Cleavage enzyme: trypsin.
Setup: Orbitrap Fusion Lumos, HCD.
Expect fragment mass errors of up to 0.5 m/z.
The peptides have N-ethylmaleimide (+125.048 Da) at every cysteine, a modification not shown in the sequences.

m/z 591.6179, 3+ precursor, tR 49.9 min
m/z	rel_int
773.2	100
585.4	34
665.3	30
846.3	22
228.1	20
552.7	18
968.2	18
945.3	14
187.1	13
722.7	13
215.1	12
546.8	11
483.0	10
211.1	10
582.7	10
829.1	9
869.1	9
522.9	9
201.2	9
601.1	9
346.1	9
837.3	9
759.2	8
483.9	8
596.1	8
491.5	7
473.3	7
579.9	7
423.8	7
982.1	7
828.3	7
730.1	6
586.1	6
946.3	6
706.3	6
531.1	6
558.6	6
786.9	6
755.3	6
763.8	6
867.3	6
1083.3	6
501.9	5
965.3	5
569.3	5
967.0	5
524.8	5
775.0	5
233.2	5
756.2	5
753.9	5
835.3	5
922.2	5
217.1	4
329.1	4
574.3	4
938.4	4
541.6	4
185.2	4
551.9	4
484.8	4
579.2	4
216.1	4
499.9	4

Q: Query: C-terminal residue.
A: Arginine, i.e. R.

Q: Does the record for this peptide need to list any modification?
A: None.

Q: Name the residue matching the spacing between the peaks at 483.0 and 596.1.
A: The step is 113.1; leucine or isoleucine (L/I) has residue mass 113.1 and matches it.

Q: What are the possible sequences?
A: VQTDGCVVSYIHGGGR, probability 99%

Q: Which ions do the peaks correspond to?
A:
773.2 → y14++
585.4 → precursor-H2O+++
665.3 → y12++
846.3 → y8
228.1 → b2
945.3 → y9
722.7 → y13++
483.0 → y5
522.9 → y10++
346.1 → y4
837.3 → y15++
759.2 → y7
596.1 → y6
473.3 → y9++
423.8 → y8++
946.3 → y9 isotope
579.2 → y6-NH3

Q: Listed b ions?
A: b2.

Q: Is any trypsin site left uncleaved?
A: Zero missed sites.